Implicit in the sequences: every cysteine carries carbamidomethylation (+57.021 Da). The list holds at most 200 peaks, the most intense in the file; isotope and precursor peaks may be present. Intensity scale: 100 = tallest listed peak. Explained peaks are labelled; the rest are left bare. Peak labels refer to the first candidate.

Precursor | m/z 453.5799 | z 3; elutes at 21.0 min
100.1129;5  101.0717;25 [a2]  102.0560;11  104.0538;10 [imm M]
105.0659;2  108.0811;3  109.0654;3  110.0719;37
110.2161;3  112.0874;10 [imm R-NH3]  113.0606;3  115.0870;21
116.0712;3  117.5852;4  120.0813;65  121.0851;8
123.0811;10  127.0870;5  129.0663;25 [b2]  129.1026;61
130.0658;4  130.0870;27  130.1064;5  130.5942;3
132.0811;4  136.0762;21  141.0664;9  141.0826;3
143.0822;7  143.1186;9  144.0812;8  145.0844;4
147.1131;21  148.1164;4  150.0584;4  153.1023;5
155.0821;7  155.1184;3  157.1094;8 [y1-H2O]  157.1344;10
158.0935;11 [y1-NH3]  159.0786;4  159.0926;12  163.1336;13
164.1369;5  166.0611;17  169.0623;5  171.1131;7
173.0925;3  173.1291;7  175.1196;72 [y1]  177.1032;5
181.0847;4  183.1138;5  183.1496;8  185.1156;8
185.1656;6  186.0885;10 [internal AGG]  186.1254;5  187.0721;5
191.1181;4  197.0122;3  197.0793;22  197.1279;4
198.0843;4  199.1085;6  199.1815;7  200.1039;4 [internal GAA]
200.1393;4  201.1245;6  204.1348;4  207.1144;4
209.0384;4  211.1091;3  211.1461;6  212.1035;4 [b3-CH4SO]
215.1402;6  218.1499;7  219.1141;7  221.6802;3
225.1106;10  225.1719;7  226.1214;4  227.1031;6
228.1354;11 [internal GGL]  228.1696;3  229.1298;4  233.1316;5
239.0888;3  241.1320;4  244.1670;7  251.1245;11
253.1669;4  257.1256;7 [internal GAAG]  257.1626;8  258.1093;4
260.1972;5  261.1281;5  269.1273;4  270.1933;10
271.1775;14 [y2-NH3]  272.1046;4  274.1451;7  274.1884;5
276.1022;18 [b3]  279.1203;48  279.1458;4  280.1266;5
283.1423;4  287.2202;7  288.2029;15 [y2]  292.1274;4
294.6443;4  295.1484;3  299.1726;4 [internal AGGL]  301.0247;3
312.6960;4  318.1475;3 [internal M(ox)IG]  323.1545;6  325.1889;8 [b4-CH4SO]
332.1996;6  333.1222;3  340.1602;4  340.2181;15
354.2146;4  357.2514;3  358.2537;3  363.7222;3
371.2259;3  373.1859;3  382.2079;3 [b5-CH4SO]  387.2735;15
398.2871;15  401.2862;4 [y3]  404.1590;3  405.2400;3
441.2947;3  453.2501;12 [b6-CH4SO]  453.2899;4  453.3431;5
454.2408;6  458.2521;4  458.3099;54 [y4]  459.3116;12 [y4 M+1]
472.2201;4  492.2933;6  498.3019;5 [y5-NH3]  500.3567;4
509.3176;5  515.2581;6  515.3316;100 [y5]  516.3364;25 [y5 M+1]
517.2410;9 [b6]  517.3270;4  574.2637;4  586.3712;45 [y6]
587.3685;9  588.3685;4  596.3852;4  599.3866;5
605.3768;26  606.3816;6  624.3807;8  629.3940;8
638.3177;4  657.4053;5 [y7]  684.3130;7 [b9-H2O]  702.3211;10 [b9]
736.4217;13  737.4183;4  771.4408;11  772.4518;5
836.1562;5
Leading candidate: GAM(ox)IGAAGGAAGGLLR (confident, 99%)
Theoretical neutral mass: 1357.7136 Da | Mass error: +3.1 ppm | Backbone bonds with an ion: 10 of 15 | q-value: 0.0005 | From protein: Glycine-zipper-containing OmpA-like membrane domain-containing protein (NITMOv2_2440, A0A0K2GD29) | Protein positions: 108-123 | Organism: Nitrospira moscoviensis | Order not shown by the fragments: G1-A2, I4-A6, A7-G9
Likely also present: RLKPEMFALVR/3 at m/z 453.94, with b2 270.1933, y2 274.1884, y3 387.2735, b3 398.2871, y5 605.3768, b5 624.3807, y6 736.4217

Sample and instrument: This one is from Nitrospira moscoviensis. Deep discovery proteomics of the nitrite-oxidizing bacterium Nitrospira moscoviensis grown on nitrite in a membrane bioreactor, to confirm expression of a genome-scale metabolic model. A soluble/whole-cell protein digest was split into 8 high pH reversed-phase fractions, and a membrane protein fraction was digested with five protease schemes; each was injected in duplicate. Conditions of this sample: strain: M-1; genome: NZ_CP011801.1; material: cells; medium: NOB mineral salts medium with nitrite; setting: membrane bioreactor, steady state; extract: membrane protein fraction (DDM solubilised). The peptides result from digestion with trypsin. The peptides were measured on Q Exactive.